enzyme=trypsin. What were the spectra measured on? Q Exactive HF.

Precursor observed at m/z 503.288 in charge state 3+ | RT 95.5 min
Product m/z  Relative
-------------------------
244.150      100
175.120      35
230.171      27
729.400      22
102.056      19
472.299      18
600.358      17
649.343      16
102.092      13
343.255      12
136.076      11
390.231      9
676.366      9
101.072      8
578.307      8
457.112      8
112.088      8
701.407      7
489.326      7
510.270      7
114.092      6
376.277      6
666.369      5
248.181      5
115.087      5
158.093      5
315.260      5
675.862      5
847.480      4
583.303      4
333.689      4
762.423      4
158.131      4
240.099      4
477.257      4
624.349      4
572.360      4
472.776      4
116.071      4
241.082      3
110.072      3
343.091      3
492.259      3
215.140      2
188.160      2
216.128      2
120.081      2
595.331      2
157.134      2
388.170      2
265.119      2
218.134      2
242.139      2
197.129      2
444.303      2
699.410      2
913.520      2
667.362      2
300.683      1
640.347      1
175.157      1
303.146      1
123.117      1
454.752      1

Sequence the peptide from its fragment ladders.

The uncharged mass of the precursor at m/z 503.288 (3+) is 1506.842 Da.

The y series goes from the C-terminus, and its starting value is water plus a proton (19.018):
y1 175.120: +156.102 = R
y(n) 595.331: +420.211 = a stretch of undetermined residues
y(n) 666.369: +71.038 = A
From the final y ion to the full peptide (MH+): 841.48 = a stretch of undetermined residues

b ladder (N-terminus first), start = proton (1.007):
b1 343.255: +342.248 = L/I with the terminal +229.16
b2 472.299: +129.044 = E
b3 600.358: +128.059 = Q
b4 729.400: +129.042 = E
b6 913.520: +184.120 = a gap that fits A + L/I (order open)

b 729.400 plus y 666.369 differs from the neutral mass plus two protons by 113.09 = L/I

These steps get as far as [+229.1629]-LEQELA[gap 420.211]R, leaving the gaps open. L is written for L/I.

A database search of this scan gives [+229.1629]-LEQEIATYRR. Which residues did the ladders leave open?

The gap of 420.211 is TYR, calculated 420.212.
The peptide's calculated mass is 1506.836 Da.

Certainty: 0.99
What each peak is: 175.120: y1, 595.331: y4, 666.369: y5, 333.689: y5²⁺, 390.231: y6²⁺, 454.752: y7²⁺, 583.303: y9²⁺, 343.255: b1, 472.299: b2, 600.358: b3, 729.400: b4, 913.520: b6, 158.093: y1-NH3, 477.257: y3-NH3, 578.307: y4-NH3, 649.343: y5-NH3, 762.423: y6-NH3, 510.270: y8-NH3²⁺, 315.260: a1, 444.303: a2, 572.360: a3, 701.407: a4, 492.259: int. ATYR, 101.072: imm(Q), 102.056: imm(E), 112.088: imm(R-NH3), 136.076: imm(Y), 230.171: whole tag